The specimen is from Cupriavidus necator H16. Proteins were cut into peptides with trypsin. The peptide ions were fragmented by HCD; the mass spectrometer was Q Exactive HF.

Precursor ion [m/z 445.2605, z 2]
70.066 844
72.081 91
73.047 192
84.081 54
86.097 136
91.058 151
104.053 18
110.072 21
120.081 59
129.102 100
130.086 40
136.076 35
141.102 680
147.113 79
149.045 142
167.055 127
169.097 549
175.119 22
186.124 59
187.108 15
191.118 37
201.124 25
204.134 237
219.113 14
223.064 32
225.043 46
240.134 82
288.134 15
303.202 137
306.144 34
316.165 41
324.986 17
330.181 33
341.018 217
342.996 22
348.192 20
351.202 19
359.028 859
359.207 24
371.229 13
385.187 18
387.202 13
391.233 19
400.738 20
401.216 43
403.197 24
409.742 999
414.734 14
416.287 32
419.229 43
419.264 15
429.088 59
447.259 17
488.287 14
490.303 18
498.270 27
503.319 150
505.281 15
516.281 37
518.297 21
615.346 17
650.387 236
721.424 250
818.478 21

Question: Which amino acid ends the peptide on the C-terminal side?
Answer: That is lysine (K).

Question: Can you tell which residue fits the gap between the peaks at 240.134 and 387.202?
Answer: Peak-to-peak difference 147.068; matches phenylalanine (F), residue mass 147.068.

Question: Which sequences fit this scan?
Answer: APAFSLVGK
Estimated confidence: 99%

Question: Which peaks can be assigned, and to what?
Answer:
ion	m/z
immonium P	70.066
immonium V	72.081
immonium K-NH3	84.081
immonium L/I	86.097
immonium F	120.081
y1-H2O	129.102
y1-NH3	130.086
a2	141.102
y1	147.113
b2	169.097
y2-H2O	186.124
y2-NH3	187.108
internal-AF-CO	191.118
internal-SL	201.124
y2	204.134
internal-AF	219.113
b3	240.134
internal-AFS-H2O	288.134
y3	303.202
internal-AFS	306.144
internal-PAF	316.165
internal-FSL-H2O	330.181
internal-FSL	348.192
a4	359.207
b4	387.202
y8-H2O²⁺	400.738
internal-PAFS	403.197
y8²⁺	409.742
y4	416.287
internal-AFSL	419.229
internal-FSLV	447.259
y5	503.319
internal-PAFSL	516.281
internal-PAFSLV	615.346
y6	650.387
y7	721.424
y8	818.478

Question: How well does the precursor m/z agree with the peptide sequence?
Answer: Theoretical m/z = 445.2607, thus error = -0.5 ppm.

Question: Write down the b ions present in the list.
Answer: b2, b3 and b4.